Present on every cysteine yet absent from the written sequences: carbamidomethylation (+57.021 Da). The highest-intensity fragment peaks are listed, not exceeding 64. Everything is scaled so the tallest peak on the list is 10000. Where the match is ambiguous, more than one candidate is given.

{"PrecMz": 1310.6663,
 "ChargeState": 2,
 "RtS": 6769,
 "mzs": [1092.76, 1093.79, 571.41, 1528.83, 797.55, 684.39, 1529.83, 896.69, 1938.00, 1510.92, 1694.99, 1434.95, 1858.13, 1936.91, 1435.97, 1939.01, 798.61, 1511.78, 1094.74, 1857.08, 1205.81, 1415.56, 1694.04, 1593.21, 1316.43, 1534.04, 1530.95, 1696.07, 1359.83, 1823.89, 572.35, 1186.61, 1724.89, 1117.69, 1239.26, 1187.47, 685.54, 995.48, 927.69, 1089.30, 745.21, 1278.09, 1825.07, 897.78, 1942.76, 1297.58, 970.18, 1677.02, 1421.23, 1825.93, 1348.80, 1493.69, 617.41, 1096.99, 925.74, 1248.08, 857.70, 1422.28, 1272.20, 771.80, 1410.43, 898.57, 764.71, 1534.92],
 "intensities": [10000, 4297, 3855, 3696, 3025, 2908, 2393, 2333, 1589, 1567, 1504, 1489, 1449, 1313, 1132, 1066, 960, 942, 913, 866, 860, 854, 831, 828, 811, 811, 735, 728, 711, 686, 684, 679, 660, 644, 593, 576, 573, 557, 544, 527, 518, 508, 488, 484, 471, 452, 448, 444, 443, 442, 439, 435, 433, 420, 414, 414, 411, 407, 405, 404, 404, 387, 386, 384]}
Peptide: ALEDMGFYCVDNLPVVLLPDLAR
Reliability: highly likely, 90%
Elemental formula: C118H186N28O35S2
Calculated mass: 2619.3077 Da
Intensity explained: 69%
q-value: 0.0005
Observed mass: 2619.318 Da
Order not shown by the fragments: A1-G6, D11-N12, P14-V15, P19-R23
Fragment annotation:
571.41  y(5)
684.39  y(6)
797.55  y(7)
896.69  y(8)
1092.76  y(10)
1205.81  y(11)
1434.95  y(13)
1534.04  y(14)
1694.04  y(15)
1857.08  y(16)
617.41  b(6)
1186.61  b(10)
1415.56  b(12)
1528.83  b(13)
1724.89  b(15)
1823.89  b(16)
1936.91  b(17)
1677.02  y(15)-NH3
572.35  y(5) 13C
685.54  y(6) 13C
798.61  y(7) 13C
897.78  y(8) 13C
1093.79  y(10) 13C
1187.47  b(10) 13C
1435.97  y(13) 13C
1529.83  b(13) 13C
1534.92  y(14) 13C
1825.07  b(16) 13C
1938.00  b(17) 13C

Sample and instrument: Proteolysis: trypsin. Fragment spectra were generated by CID and measured on LTQ Orbitrap Elite. Low-resolution MS/MS; allow 0.5 m/z on fragment masses.